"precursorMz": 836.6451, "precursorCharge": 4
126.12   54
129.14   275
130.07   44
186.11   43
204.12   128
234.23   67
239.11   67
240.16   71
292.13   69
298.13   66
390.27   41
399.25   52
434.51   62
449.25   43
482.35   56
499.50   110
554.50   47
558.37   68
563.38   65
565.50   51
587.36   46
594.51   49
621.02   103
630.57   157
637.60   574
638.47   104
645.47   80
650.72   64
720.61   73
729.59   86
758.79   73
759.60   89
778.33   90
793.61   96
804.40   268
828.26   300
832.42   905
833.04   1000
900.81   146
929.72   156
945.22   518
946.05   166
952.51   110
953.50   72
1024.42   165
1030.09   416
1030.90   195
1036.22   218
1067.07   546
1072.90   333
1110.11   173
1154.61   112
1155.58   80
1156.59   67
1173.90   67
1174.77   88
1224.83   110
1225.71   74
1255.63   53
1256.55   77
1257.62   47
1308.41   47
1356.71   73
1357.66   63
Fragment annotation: {"234.23": "y2 +SK", "449.25": "y4 +NT", "645.47": "y6 +PV", "637.60": "y11++", "1110.11": "y19++", "1224.83": "y21++ +TQ", "929.72": "y24+++ +NSH", "1030.09": "y27+++ +GED", "1072.90": "y28+++ +Q", "558.37": "b5", "499.50": "b9++", "563.38": "b10++ +Q", "621.02": "b11++ +D", "793.61": "b14++ +TED", "1036.22": "b18++", "900.81": "b23+++", "1154.61": "y10-H2O", "1255.63": "y11-H2O", "1256.55": "y11-NH3", "239.11": "b2-H2O", "240.16": "b2-NH3", "129.14": "y1-H2O or b2++", "832.42": "p-H2O++++", "1155.58": "y10-H2O isotope", "1257.62": "y11-NH3 isotope"}
Shortlist:
1. KQGEDNSHTQDTEDLEKDTREELPVNTSK - 0.99
Modifications: none
Calculated monoisotopic mass: 3342.5448 Da
Precursor mass error: +2.0 ppm
Intensity explained: 45%
Order not shown by the fragments: G3-D5, N6-H8, T12-D14, L15-D18, T19-L23, P24-V25, N26-T27, S28-K29

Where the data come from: The sample was taken from Mus musculus. Recorded for this sample: strain: TX1072 female embryonic stem cell line or derived clone; material: embryonic stem cell nuclear extract; extract: anti-FLAG immunoprecipitation, on-bead digest. The peptides result from digestion with trypsin. Precursors were fragmented using HCD; instrument: Orbitrap Fusion. MS2 resolution: low (0.5 m/z tolerance).